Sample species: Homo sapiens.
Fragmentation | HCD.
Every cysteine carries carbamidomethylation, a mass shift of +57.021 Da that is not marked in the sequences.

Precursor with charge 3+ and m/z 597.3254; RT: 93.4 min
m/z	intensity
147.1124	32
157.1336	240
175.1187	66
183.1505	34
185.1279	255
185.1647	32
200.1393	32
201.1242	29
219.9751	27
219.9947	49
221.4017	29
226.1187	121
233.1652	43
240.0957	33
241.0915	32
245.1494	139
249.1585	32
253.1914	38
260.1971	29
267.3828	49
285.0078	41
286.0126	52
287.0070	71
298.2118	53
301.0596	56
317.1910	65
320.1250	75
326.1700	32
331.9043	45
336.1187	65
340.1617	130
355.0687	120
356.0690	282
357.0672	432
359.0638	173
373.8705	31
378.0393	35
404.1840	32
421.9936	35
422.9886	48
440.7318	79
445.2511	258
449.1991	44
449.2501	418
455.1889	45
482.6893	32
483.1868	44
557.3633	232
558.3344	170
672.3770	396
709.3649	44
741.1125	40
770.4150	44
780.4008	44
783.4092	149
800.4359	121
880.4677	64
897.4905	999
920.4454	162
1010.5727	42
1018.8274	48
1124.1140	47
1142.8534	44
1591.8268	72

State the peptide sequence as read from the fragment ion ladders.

Neutral mass 1788.954 Da (precursor m/z 597.3254, 3+).

y series, C-terminal end first, starting from the mass of water plus a proton (19.018):
y1 175.1187: +156.1009 = R
y3 317.1910: +142.0723 = maybe A + A
y4 445.2511: +128.0601 = Q
y5 558.3344: +113.0833 = L/I
y6 672.3770: +114.0426 = N
y7 800.4359: +128.0589 = Q
y8 897.4905: +97.0546 = P
y9 1010.5727: +113.0822 = L/I
From the last y ion to the whole peptide (MH+): 779.39 = residues left unassigned

Reading from the N-terminal end, the b series starts at a proton (1.007):
b2 185.1279: +184.1206 = maybe A + L/I; order not shown
b3 298.2118: +113.0839 = L/I

Joining the ladders at b 298.2118 and y 1010.5727: 482.18 = residues left unassigned

From these steps alone: {184.1206}L{482.18}LPQNLQ{142.0723}R. I and L are not distinguished.

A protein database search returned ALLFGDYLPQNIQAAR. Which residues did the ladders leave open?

AL accounts for the 184.1206 gap (calc. 184.121).
FGDY accounts for the 482.18 gap (calc. 482.180).
AA accounts for the 142.0723 gap (calc. 142.074).
Whole peptide: calculated 1788.952 Da, measured 1788.954.

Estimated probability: 99%
Identified fragments:
a2 157.1336
y1 175.1187
b2 185.1279
internal-PQ 226.1187
b3 298.2118
y3 317.1910
internal-FGD 320.1250
internal-GDY 336.1187
internal-PQN 340.1617
y8-NH3^2+ 440.7318
y4 445.2511
internal-GDYL 449.1991
y8^2+ 449.2501
internal-FGDY 483.1868
y5 558.3344
y6 672.3770
y7-NH3 783.4092
y7 800.4359
y8-NH3 880.4677
y8 897.4905
y9 1010.5727